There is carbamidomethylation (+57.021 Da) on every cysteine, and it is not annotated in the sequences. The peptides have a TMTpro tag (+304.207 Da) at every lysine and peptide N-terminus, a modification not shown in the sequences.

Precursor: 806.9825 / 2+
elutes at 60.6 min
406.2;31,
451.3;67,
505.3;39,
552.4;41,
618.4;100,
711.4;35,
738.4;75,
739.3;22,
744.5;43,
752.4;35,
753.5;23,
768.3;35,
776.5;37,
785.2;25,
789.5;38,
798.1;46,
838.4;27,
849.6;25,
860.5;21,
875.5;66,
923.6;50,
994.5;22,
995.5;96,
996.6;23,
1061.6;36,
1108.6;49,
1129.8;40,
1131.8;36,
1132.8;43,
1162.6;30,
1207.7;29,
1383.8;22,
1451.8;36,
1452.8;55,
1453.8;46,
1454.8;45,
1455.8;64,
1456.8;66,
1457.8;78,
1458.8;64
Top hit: TVLWAGETK (secure)
Chemical formula: C62[13C]14H123N13[15N]4O20
Precursor error: +1.4 ppm
Backbone bonds with an ion: 6 of 8
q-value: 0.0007
Protein: Auxilin (DNAJC6, O75061)
Position in protein: 842-850
Species: Homo sapiens
Termini: one end was not made by the enzyme
Order taken from the database: W4-A5, G6-E7
Annotated peaks: b1 at 406.2 | y1 at 451.3 | b2 at 505.3 | y2 at 552.4 | b3 at 618.4 | y4 at 738.4 | y4 13C at 739.3 | parent-H2O++ at 798.1 | b5 at 875.5 | y6 at 995.5 | y6 13C at 996.6 | b7 at 1061.6 | y7 at 1108.6 | b8 at 1162.6 | y8 at 1207.7

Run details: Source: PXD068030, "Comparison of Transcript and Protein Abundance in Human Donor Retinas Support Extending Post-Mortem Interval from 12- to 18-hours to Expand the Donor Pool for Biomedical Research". The sample was sourced from Homo sapiens. Experimental condition: material: retina (macular punch inferior to fovea); mixed in multiplex: post-mortem interval 12 h and 18 h, 7 donors; fraction: high pH fraction 32% acetonitrile. The digesting enzyme was trypsin. MS/MS on Orbitrap Eclipse, fragmentation by CID. Expect fragment mass errors of up to 0.5 m/z.